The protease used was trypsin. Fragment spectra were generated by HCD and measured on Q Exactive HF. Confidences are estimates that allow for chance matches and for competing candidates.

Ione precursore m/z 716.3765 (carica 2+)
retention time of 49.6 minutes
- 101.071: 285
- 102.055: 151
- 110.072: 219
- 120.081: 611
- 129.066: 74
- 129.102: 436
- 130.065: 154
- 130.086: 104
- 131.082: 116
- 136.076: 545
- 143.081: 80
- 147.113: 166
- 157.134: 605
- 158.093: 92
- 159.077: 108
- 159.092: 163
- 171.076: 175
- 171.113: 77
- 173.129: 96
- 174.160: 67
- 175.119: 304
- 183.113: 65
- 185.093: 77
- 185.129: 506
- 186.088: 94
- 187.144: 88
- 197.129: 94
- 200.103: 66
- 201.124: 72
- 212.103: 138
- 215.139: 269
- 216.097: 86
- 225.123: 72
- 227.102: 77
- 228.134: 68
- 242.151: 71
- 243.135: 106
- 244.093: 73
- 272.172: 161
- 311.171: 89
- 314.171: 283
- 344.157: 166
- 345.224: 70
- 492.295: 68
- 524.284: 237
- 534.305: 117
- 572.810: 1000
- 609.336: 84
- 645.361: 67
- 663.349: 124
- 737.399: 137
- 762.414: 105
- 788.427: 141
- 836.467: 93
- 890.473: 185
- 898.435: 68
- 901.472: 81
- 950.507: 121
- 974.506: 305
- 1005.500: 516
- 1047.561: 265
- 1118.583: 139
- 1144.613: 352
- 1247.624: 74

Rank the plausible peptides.
AIEIN[Deamidated]GAVEYVPR
Estimated probability: 99%

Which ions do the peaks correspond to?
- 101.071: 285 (?)
- 102.055: 151 (immonium E)
- 110.072: 219 (?)
- 120.081: 611 (?)
- 129.066: 74 (?)
- 129.102: 436 (?)
- 130.065: 154 (?)
- 130.086: 104 (?)
- 131.082: 116 (?)
- 136.076: 545 (immonium Y)
- 143.081: 80 (?)
- 147.113: 166 (?)
- 157.134: 605 (a2)
- 158.093: 92 (y1-NH3)
- 159.077: 108 (?)
- 159.092: 163 (?)
- 171.076: 175 (?)
- 171.113: 77 (?)
- 173.129: 96 (?)
- 174.160: 67 (?)
- 175.119: 304 (y1)
- 183.113: 65 (?)
- 185.093: 77 (?)
- 185.129: 506 (b2)
- 186.088: 94 (?)
- 187.144: 88 (?)
- 197.129: 94 (?)
- 200.103: 66 (?)
- 201.124: 72 (?)
- 212.103: 138 (?)
- 215.139: 269 (?)
- 216.097: 86 (?)
- 225.123: 72 (?)
- 227.102: 77 (?)
- 228.134: 68 (GAV internal)
- 242.151: 71 (?)
- 243.135: 106 (?)
- 244.093: 73 (N[Deamidated]GA internal)
- 272.172: 161 (y2)
- 311.171: 89 (?)
- 314.171: 283 (b3)
- 344.157: 166 (?)
- 345.224: 70 (?)
- 492.295: 68 (?)
- 524.284: 237 (?)
- 534.305: 117 (y4)
- 572.810: 1000 (?)
- 609.336: 84 (?)
- 645.361: 67 (?)
- 663.349: 124 (y5)
- 737.399: 137 (?)
- 762.414: 105 (y6)
- 788.427: 141 (?)
- 836.467: 93 (?)
- 890.473: 185 (y8)
- 898.435: 68 (?)
- 901.472: 81 (?)
- 950.507: 121 (?)
- 974.506: 305 (?)
- 1005.500: 516 (y9)
- 1047.561: 265 (?)
- 1118.583: 139 (y10)
- 1144.613: 352 (?)
- 1247.624: 74 (y11)

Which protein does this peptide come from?
Small ribosomal subunit protein mS39 (Ptcd3, A1Z9A8), residues 468 to 480.

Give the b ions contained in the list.
b2 and b3.

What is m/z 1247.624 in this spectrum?
The peak at m/z 1247.624 comes from y11, that is, the last 11 residues (EINGAVEYVPR), charge 1+.

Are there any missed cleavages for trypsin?
There are none.